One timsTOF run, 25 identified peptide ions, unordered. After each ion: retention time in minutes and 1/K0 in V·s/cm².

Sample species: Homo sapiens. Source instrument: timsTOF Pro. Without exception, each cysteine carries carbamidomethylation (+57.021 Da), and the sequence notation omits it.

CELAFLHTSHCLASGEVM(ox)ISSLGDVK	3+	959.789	71.1	1.188
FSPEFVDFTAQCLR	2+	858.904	79.3	1.099
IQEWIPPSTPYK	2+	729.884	57.0	0.996
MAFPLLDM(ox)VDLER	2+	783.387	90.7	1.032
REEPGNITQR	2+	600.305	16.2	0.898
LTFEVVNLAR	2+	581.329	69.6	0.909
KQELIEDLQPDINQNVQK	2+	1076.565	54.6	1.224
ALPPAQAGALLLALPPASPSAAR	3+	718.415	88.1	0.992
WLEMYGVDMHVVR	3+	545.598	70.3	0.860
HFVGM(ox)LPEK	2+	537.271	29.1	0.881
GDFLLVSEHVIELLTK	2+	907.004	104.2	1.208
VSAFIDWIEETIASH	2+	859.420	107.3	1.074
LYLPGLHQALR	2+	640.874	55.2	1.000
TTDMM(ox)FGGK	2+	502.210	27.6	0.817
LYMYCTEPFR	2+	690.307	58.9	0.980
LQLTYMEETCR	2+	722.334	51.6	0.990
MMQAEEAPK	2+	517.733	22.2	0.915
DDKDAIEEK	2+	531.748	13.0	0.857
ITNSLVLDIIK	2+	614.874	77.3	0.926
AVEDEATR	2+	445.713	11.7	0.794
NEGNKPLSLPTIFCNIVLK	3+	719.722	90.6	0.870
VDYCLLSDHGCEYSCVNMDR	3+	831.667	58.2	0.945
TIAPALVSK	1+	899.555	37.6	1.133
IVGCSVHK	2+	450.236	7.0	0.810
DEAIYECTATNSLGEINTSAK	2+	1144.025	61.3	1.255